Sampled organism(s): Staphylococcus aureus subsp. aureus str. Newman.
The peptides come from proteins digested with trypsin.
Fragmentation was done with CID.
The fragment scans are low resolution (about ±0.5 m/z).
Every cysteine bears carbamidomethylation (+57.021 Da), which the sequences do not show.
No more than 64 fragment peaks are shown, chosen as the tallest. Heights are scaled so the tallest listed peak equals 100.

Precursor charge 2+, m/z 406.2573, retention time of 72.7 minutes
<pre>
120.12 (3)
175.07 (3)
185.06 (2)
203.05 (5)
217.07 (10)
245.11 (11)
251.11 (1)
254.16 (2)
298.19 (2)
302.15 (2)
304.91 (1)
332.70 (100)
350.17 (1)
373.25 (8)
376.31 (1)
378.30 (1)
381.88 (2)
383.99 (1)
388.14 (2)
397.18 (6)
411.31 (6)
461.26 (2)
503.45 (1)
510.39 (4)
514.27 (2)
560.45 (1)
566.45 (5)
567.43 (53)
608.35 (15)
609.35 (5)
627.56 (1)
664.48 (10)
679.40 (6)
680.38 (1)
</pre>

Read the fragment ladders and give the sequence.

At charge 2+, a precursor m/z of 406.2573 gives a neutral mass of 810.500 Da.

Reading the y ions from the C-terminus, with water plus a proton (19.018) as the start:
y? 298.19: +279.17 = an open gap
y? 411.31: +113.12 = L/I
y? 510.39: +99.08 = V
y? 567.43: +57.04 = G
y? 664.48: +97.05 = P
How far from the last y ion to MH+? 147.03 = F

With a proton (1.007) as the starting point, the b ladder from the N-terminus reads:
b2 245.11: +244.10 = a gap (could be D + E, or F + P, or L/I + M, or M(+15.99) + P, in either order)
b3 302.15: +57.04 = G
b5 514.27: +212.12 = a gap (could be D + P, or L/I + V, in either order)
(MH+ - H2O) less the final b ion: 279.23 = an open gap

Sequence with mass gaps: FPGVL(279.17 Da). Any L could be I.

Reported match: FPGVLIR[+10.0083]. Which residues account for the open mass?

- IR[+10.0083]: calculated 279.193, observed 279.17
Peptide mass: 810.499 Da (calculated).

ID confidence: high
Ions assigned: y6++ 332.70; y5+ 567.43; b2+ 245.11; y6+ 664.48; a2+ 217.07; a4+ 373.25; y3+ 411.31; precursor-H2O++ 397.18; y4+ 510.39; b3+ 302.15; y2+ 298.19; b5+ 514.27